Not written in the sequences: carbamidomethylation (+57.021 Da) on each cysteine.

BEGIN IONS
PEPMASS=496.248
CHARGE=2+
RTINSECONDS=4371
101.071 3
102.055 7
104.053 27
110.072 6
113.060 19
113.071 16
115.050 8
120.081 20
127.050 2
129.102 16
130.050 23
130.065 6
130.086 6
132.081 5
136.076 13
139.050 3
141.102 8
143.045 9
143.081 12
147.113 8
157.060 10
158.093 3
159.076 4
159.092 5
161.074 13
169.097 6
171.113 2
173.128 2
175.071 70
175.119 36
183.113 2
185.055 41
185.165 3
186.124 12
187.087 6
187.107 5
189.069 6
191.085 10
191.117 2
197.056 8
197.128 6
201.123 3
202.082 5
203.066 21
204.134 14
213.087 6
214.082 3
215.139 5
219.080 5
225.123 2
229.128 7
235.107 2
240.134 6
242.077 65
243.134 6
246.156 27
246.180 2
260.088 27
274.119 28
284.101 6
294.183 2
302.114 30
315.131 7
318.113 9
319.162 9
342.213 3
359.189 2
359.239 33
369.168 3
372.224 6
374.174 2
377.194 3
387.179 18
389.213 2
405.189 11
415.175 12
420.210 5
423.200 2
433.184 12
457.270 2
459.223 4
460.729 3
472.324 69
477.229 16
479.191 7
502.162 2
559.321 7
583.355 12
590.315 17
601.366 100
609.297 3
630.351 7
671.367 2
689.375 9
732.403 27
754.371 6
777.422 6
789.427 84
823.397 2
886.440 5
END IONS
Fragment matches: [(175.119, "y1"), (246.156, "y2"), (359.239, "y3"), (472.324, "y4"), (601.366, "y5"), (732.403, "y6"), (789.427, "y7"), (203.066, "b2"), (260.088, "b3"), (158.093, "y1-NH3"), (229.128, "y2-NH3"), (342.213, "y3-NH3"), (583.355, "y5-H2O"), (185.055, "b2-H2O"), (242.077, "b3-H2O"), (502.162, "b5-H2O"), (175.071, "a2"), (161.074, "internal GM-CO"), (189.069, "internal GM"), (215.139, "internal EL-CO"), (225.123, "internal EL-H2O"), (243.134, "internal EL"), (318.113, "internal GME"), (374.174, "internal MEL"), (102.055, "immonium E"), (104.053, "immonium M")]
Sequences that fit:
  DSGMELLAR	99%
Mods: none
Backbone bonds with an ion: 7 of 8
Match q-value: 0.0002
Measured neutral mass: 990.481 Da

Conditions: Cleaved with trypsin. Fragmentation was carried out by HCD, with Q Exactive HF as the instrument.